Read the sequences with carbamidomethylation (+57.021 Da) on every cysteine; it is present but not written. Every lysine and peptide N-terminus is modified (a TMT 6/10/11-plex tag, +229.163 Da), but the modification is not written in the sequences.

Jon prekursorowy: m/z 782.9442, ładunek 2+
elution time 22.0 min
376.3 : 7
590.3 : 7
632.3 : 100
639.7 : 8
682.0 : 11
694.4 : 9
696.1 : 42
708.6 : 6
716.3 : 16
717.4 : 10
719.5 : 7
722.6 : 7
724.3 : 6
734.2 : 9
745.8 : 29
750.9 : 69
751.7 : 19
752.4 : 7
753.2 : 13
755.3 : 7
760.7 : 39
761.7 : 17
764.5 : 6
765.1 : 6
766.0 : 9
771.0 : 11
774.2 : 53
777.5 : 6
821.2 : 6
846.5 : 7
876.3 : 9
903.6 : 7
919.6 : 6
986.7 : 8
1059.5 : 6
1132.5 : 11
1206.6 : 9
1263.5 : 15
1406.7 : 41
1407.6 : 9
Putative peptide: EFNVEANVGK
Estimated confidence: 85%
Modified residues: only the fixed ones
Error: +4.9 ppm
Intensity explained: 16%
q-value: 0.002
Residues the ladder does not order: N3-V4, E5-A6, N7-V8
Ions assigned:
m/z 774.2: p-H2O^2
m/z 1132.5: b8
m/z 1206.6: y9
m/z 846.5: y6
m/z 719.5: b4
m/z 376.3: y1
m/z 919.6: b6
m/z 1059.5: y8

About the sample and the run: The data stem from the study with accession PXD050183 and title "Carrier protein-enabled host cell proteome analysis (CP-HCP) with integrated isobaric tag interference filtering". The specimen is from Escherichia coli. The sample: strain: DH5-alpha; material: cell lysate digest; medium: LB broth. Digestion enzyme: trypsin. Run on Orbitrap Fusion, fragmented with CID. MS2 resolution: low (0.5 m/z tolerance).